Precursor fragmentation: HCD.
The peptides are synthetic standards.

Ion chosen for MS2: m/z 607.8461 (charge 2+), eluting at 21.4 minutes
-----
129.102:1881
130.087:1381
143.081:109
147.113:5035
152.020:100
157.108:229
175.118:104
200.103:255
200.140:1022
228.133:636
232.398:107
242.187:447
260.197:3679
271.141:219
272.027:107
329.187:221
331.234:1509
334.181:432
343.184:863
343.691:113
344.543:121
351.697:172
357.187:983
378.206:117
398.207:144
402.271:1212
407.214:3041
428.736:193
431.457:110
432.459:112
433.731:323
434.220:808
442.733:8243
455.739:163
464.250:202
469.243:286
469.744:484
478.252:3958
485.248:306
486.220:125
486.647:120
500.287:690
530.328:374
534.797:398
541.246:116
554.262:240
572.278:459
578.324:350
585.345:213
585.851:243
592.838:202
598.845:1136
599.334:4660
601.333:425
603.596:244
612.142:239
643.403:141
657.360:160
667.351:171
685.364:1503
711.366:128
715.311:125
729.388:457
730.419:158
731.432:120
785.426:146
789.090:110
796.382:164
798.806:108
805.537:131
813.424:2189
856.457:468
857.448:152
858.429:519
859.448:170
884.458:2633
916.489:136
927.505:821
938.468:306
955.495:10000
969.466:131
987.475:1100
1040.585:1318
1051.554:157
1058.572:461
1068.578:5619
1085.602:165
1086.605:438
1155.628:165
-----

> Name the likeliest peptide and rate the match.
RAEQSLQAAIK
Certainty: 0.99

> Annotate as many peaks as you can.
147.11 → y1
260.20 → y2
331.23 → y3
402.27 → y4
530.33 → y5
357.19 → b3
485.25 → b4
572.28 → b5
685.36 → b6
343.18 → b6++
813.42 → b7
407.21 → b7++
884.46 → b8
442.73 → b8++
955.50 → b9
478.25 → b9++
1068.58 → b10
534.80 → b10++
129.10 → y1-H2O
130.09 → y1-NH3
242.19 → y2-H2O
554.26 → b5-H2O
667.35 → b6-H2O
334.18 → b6-H2O++
398.21 → b7-H2O++
433.73 → b8-H2O++
434.22 → b8-NH3++
938.47 → b9-NH3
469.24 → b9-H2O++
1051.55 → b10-NH3
785.43 → a7
927.51 → a9
1040.59 → a10
598.85 → prec-H2O++
599.33 → prec-NH3++
143.08 → int AA
200.10 → int QA
271.14 → int QAA

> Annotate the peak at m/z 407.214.
Identity of m/z 407.214: b7++ - the first 7 residues (RAEQSLQ), charge 2+.